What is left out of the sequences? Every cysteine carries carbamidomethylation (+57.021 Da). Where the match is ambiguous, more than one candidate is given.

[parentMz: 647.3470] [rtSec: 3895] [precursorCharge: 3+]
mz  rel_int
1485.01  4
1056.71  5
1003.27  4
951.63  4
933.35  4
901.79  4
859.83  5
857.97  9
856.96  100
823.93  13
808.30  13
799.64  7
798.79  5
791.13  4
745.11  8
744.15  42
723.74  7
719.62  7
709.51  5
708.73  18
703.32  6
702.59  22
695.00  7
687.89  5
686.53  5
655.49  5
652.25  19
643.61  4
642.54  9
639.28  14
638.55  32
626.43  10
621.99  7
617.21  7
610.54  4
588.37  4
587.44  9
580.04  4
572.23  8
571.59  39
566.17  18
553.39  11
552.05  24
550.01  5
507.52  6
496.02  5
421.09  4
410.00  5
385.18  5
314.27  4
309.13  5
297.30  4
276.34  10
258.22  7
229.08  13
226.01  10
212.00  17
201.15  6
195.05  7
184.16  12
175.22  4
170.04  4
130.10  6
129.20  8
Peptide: NNPQALAELRAPLFEEK
Reliability: 99%
Mods: none
Backbone bonds with an ion: 9 of 16
Precursor neutral mass: 1939.019 Da
Fragment matches:
y2+ +EK 276.34
y9++ 552.05
y11++ +AE 652.25
y12++ +L 708.73
y13++ +A 744.15
y14++ +Q 808.30
y15++ +P 856.96
y15+++ 571.59
b2+ +NN 229.08
b9+ 951.63
b13++ 695.00
y1-H2O+ 129.20
y2-H2O+ 258.22
b2-NH3+ 212.00
b3-NH3+ 309.13
b15-H2O++ 823.93
a2+ 201.15
b12++ or b6+ 638.55

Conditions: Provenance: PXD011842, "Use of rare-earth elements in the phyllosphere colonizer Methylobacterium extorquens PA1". Species sampled: Methylorubrum extorquens PA1. The sample: strain: PA1; material: bacterial cells; setting: in planta (Arabidopsis thaliana phyllosphere). The proteins were cleaved with trypsin. Peptides were fragmented with HCD and the spectra were recorded on Orbitrap Fusion. Fragment tolerance: 0.5 m/z.